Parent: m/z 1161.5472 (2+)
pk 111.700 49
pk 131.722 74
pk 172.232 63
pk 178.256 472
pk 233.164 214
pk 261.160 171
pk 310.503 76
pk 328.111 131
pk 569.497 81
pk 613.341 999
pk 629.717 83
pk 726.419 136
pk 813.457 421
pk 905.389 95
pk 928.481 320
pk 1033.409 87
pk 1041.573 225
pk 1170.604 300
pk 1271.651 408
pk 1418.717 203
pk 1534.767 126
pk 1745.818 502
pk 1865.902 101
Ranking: {"FISDNPDDFTEIDSLPNINR": "99%"}
Mods: none
Chemical formula: C101H152N26O37
Precursor error: -0.6 ppm
Explained intensity: 77%
Bonds covered: 10 of 19
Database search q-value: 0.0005
Precursor neutral mass: 2321.080 Da
Residues the ladder does not order: F1-I2, S3-N5, P6-D8, P16-R20
Marked peaks:
pk 111.700 49 ?
pk 131.722 74 ?
pk 172.232 63 ?
pk 178.256 472 ?
pk 233.164 214 a(2)
pk 261.160 171 b(2)
pk 310.503 76 ?
pk 328.111 131 int PDD
pk 569.497 81 ?
pk 613.341 999 y(5)
pk 629.717 83 ?
pk 726.419 136 y(6)
pk 813.457 421 y(7)
pk 905.389 95 ?
pk 928.481 320 y(8)
pk 1033.409 87 b(9)-18
pk 1041.573 225 y(9)
pk 1170.604 300 y(10)
pk 1271.651 408 y(11)
pk 1418.717 203 y(12)
pk 1534.767 126 ?
pk 1745.818 502 y(15)
pk 1865.902 101 ?

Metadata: Sample conditions: organism: Saccharomyces cerevisiae. The peptides come from proteins digested with trypsin. Fragmented using HCD.